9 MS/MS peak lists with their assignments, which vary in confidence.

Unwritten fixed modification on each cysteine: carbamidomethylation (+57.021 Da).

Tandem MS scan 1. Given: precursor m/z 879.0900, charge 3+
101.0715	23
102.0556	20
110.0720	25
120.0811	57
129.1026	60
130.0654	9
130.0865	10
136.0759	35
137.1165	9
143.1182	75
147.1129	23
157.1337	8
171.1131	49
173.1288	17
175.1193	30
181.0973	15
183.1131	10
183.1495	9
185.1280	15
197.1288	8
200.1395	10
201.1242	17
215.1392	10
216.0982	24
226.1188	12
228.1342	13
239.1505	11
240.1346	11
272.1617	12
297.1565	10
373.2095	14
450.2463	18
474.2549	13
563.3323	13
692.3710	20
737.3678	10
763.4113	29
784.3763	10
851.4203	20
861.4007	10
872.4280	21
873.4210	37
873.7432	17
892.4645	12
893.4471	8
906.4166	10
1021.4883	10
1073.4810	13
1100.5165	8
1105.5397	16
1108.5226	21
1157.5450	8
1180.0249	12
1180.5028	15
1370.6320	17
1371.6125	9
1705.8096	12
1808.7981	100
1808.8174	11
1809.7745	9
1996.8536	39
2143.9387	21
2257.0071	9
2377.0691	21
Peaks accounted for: 129.1026 y1-H2O; 120.0811 b2-H2O++; 101.0715 a1; 147.1129 y1; 872.4280 precursor-H2O+++; 2377.0691 y20; 102.0556 imm. E; 373.2095 y3; 474.2549 y4; 1180.0249 y20-H2O++; 240.1346 b2-NH3; 239.1505 b2-H2O; 130.0865 y1-NH3; 1371.6125 b11
Likeliest peptide: QKNSEFEM(ox)DFVGVKEIFDTPEK at M+2
Match confidence: 0.60
Other contenders: none in contention

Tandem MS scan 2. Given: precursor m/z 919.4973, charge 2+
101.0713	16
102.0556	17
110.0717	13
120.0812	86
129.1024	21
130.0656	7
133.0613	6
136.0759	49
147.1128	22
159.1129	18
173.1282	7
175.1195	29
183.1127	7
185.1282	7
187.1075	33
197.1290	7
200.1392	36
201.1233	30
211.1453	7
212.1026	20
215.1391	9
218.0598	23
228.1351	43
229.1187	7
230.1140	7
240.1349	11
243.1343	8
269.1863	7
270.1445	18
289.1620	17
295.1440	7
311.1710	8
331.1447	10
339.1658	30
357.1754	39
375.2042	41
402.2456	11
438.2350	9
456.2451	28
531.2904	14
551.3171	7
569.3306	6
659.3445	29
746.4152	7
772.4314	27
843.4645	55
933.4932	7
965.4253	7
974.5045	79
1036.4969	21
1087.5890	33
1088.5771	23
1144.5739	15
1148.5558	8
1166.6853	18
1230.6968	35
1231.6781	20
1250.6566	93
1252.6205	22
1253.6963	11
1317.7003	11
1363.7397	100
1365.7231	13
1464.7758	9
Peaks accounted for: 1363.7397 y11; 1250.6566 y10; 974.5045 y8; 843.4645 y7; 136.0759 imm. Y; 228.1351 internal LN; 357.1754 b4-H2O; 200.1392 internal LN-CO; 187.1075 b2; 1087.5890 y9; 201.1233 internal TV; 175.1195 y1; 659.3445 y5; 456.2451 b5-H2O; 772.4314 y6; 159.1129 a2; 102.0556 imm. E; 289.1620 y2; 101.0713 imm. Q; 531.2904 y4; 402.2456 y3; 215.1391 internal EL-CO; 243.1343 internal EL; 173.1282 internal TV-CO; 185.1282 internal AL; 183.1127 internal TV-H2O; 569.3306 b6-H2O
Likeliest peptide: SVSTVLYLMALQELNR at M+1
Match confidence: 0.98
Other contenders: none in contention

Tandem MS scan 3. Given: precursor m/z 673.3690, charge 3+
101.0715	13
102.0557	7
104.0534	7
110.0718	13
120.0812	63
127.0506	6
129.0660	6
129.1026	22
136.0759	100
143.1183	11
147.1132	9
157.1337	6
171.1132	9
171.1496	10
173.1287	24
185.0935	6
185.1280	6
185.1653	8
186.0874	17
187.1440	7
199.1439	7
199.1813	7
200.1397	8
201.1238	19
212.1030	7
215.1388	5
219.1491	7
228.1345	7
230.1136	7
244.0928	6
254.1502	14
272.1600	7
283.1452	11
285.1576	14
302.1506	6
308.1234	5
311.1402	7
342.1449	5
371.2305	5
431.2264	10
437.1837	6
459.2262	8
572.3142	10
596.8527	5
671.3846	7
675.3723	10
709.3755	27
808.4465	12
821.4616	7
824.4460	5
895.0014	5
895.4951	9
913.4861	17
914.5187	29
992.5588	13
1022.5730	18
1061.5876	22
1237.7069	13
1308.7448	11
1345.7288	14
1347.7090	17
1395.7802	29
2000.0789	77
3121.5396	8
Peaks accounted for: 120.0812 imm. F; 709.3755 y6; 1022.5730 y9; 913.4861 b17-NH3++; 101.0715 a1; 110.0718 imm. H; 808.4465 y7; 572.3142 y5; 459.2262 b4-NH3; 230.1136 b2; 212.1030 b2-H2O
Likeliest peptide: QTFVFSATLTLVHQTPAR at M+1
Match confidence: 0.90
Other contenders: none in contention

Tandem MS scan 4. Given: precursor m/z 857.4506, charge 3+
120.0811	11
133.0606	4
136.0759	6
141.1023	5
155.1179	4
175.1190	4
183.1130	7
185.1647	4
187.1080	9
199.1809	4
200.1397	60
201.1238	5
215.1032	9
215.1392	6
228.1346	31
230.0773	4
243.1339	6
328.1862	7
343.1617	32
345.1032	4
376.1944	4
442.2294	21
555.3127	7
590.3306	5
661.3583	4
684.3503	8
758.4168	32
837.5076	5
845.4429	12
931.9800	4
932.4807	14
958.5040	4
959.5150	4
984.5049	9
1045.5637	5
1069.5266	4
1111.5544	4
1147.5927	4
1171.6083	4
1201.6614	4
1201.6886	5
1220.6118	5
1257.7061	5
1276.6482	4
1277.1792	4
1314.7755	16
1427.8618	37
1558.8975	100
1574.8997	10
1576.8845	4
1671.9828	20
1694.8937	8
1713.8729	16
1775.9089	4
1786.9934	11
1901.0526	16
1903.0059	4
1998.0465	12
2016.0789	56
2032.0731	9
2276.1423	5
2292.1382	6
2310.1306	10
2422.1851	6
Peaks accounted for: 187.1080 b2; 1775.9089 y16; 376.1944 y4; 175.1190 y1
Likeliest peptide: SVTGSLIHLNTARM(ox)NLGRQEGSGR
Match confidence: 0.25
Other contenders: AKYQYGGLN(deam)SGRPVTPPRTANPPK (prob. 0.15); AKYQYGGLNSGRPVTPPRTAN(deam)PPK (prob. 0.05)

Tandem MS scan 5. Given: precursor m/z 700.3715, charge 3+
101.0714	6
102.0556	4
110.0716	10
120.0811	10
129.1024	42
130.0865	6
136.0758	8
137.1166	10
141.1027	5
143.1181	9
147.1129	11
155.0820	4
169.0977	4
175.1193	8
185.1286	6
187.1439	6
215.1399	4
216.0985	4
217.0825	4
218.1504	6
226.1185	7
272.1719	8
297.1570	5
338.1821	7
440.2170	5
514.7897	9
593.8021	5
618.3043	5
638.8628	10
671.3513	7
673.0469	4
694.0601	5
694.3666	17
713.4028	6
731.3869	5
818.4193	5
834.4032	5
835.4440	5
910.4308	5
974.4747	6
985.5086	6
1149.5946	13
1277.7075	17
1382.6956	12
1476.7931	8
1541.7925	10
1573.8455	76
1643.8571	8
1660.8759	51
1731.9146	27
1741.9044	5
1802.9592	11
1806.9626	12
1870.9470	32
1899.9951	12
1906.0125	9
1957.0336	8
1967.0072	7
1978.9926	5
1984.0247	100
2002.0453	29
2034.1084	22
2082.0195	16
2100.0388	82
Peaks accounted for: 1573.8455 y15; 1660.8759 y16; 1731.9146 y17; 694.3666 precursor-H2O+++; 1899.9951 y19; 1802.9592 y18; 638.8628 y12++; 175.1193 y1; 1476.7931 y14; 1643.8571 y16-NH3; 1957.0336 y20; 226.1185 internal AGP; 101.0714 imm. Q; 297.1570 b4; 440.2170 internal PAAAE; 102.0556 imm. E
Likeliest peptide: AAGPAASPAEPQAPAAAEPLRR
Match confidence: 0.80
Other contenders: none in contention

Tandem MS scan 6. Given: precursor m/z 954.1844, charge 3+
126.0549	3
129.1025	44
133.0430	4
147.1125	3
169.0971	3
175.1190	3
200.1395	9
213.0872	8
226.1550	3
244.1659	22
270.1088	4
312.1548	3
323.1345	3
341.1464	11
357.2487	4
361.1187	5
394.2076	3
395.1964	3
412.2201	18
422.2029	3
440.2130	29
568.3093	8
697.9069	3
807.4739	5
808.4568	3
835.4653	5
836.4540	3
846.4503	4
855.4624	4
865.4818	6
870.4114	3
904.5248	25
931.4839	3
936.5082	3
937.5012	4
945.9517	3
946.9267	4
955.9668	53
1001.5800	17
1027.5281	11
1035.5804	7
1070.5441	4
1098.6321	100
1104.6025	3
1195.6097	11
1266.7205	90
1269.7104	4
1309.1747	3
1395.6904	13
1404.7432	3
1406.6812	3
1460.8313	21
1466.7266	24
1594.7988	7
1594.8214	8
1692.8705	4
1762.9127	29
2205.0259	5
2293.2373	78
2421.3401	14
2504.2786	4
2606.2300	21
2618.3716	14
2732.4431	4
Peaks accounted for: 1098.6321 y10; 1266.7205 y12; 2293.2373 y22; 129.1025 y1-H2O; 440.2130 b5; 1762.9127 b18; 904.5248 y8; 1466.7266 b15; 244.1659 y2; 412.2201 a5; 1001.5800 y9; 2618.3716 y25-NH3; 2421.3401 y23; 1395.6904 b14; 341.1464 b4; 1027.5281 b21++; 1195.6097 b12; 200.1395 internal AK; 213.0872 internal PD; 568.3093 b6; 1594.8214 b16; 1035.5804 b11; 835.4653 b9; 361.1187 internal CAE; 807.4739 y7; 270.1088 internal GPD; 2504.2786 b25; 2732.4431 y26; 846.4503 b17++; 357.2487 y3; 133.0430 imm. C(cam); 147.1125 y1; 312.1548 internal PDV; 169.0971 internal PA; 422.2029 b5-H2O; 936.5082 b10; 323.1345 b4-H2O; 697.9069 y13++; 1309.1747 b26++; 226.1550 y2-H2O
Likeliest peptide: AGPDVKPAVTVCAEAKPAPPPPPQQLPK
Match confidence: 0.75
Other contenders: none in contention

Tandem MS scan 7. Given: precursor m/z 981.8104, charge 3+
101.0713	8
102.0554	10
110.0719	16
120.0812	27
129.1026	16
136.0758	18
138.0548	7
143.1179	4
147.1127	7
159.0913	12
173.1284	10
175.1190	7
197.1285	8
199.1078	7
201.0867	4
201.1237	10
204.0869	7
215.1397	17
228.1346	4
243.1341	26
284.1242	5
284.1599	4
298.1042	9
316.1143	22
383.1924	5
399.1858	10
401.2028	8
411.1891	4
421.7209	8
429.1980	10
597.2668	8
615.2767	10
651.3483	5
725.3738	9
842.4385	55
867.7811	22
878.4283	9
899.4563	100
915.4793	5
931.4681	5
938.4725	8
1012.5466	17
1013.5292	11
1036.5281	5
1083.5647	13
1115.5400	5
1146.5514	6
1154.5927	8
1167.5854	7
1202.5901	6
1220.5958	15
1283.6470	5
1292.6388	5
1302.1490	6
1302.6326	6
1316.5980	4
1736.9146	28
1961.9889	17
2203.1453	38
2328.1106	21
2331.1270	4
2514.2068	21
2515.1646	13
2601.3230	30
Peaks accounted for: 899.4563 y9; 842.4385 y8; 1736.9146 y17; 120.0812 imm. F; 243.1341 internal IE; 316.1143 b3; 2328.1106 y22; 2514.2068 y23; 1012.5466 y10; 215.1397 internal IE-CO; 1083.5647 y11; 159.0913 imm. W; 102.0554 a1; 615.2767 b5; 429.1980 b4; 298.1042 b3-H2O; 421.7209 y8++; 401.2028 a4; 597.2668 b5-H2O; 175.1190 y1; 284.1242 internal GPE; 1283.6470 y13; 411.1891 b4-H2O; 201.0867 b2
Likeliest peptide: EADIWFDDVDPKDIEAAIGPEAAEVAR at M+1
Match confidence: 0.90
Other contenders: none in contention

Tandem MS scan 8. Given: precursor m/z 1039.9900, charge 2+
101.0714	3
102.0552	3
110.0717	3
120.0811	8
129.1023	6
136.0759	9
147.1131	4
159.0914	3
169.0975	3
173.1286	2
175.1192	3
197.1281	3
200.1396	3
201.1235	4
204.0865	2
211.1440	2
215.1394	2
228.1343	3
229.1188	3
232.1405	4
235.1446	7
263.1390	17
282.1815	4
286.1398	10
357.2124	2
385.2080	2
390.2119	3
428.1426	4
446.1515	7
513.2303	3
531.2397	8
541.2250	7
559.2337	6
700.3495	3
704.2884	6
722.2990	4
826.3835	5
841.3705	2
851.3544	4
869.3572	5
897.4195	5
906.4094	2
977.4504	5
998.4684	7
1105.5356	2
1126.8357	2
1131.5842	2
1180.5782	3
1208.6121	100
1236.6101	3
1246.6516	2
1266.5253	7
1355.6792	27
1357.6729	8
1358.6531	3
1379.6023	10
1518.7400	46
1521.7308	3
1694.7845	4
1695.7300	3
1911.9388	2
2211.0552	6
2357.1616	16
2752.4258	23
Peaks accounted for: 1379.6023 y11; 286.1398 b3; 1266.5253 y10; 129.1023 y1-H2O; 977.4504 y8; 897.4195 y15++; 147.1131 y1; 201.1235 a2; 102.0552 imm. E; 390.2119 y3; 229.1188 b2; 700.3495 b7; 101.0714 imm. Q; 159.0914 imm. W; 906.4094 y7; 385.2080 b4; 357.2124 a4
Likeliest peptide: DLGVTDVLCEACDQLGWK
Match confidence: 0.90
Other contenders: none in contention

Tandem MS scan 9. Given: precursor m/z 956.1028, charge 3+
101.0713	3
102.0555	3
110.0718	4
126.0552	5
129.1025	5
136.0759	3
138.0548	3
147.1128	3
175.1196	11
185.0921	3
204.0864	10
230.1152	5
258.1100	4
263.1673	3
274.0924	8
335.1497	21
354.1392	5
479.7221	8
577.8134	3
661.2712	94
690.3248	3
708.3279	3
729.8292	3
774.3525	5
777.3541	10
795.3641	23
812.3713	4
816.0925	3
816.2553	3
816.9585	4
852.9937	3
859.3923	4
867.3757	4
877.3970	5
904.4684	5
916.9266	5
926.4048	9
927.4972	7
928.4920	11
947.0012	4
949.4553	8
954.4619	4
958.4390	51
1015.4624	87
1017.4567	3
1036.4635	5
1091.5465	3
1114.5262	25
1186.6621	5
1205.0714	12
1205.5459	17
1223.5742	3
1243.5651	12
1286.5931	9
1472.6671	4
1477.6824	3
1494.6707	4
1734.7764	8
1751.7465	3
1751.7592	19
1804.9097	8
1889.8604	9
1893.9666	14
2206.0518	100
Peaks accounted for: 661.2712 y6; 1015.4624 y10; 958.4390 y9; 1114.5262 y11; 795.3641 b8; 335.1497 y2; 1751.7592 b17; 1205.5459 b12; 1243.5651 y12; 175.1196 y1; 777.3541 b8-H2O; 1889.8604 b19-H2O; 479.7221 y9++; 230.1152 internal TQ; 354.1392 b3; 916.9266 b18-H2O++; 774.3525 y7; 1472.6671 y14; 1494.6707 b15; 110.0718 imm. H; 867.3757 b17-H2O++; 258.1100 internal QE; 690.3248 b7-H2O; 708.3279 b7; 102.0555 imm. E; 101.0713 imm. Q; 185.0921 internal SP
Likeliest peptide: SEHPASVSPPDTSTTQEVGPSLPGGDCR at M+1
Match confidence: 0.95
Other contenders: none in contention

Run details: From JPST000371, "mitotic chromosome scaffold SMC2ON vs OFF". The sample was prepared from Gallus gallus. Peptides were generated by digestion with trypsin. The experiment used LTQ Orbitrap Velos as its mass spectrometer.